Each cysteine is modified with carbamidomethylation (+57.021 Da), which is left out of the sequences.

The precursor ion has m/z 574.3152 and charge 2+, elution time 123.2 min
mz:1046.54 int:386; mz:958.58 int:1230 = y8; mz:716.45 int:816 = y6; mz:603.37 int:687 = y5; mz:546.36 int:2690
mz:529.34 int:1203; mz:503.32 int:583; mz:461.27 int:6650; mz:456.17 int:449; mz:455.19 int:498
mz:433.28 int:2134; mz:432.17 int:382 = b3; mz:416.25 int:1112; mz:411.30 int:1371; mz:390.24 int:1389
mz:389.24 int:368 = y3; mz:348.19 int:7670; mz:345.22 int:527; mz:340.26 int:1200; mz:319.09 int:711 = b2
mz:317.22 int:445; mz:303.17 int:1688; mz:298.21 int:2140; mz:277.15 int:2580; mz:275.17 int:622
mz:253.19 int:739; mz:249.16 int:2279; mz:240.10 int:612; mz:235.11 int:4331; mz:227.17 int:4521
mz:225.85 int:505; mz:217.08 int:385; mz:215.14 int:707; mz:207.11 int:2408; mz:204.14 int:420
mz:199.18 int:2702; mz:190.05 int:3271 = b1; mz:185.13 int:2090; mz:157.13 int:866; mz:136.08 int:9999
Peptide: (ac)-M(ox)ELITILEK
Estimated confidence: 0.90
Modifications: acetylation on the N-terminus and oxidation on M1
Monoisotopic mass: 1146.6206 Da
Explained intensity: 10%
Protein: Importin subunit beta-1 (KPNB1, Q14974)
Location: 1-9
Precursor neutral mass: 1146.616 Da

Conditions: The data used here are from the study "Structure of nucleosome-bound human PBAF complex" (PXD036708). The biological source of the sample is Homo sapiens. Conditions of this sample: strain: Expi293F; material: purified recombinant PBAF complex bound to acetylated nucleosome; treatment: DSS cross-linking with ADP-BeF3. The digesting enzyme was trypsin. The mass spectrometer used was Q Exactive, with HCD as the fragmentation method.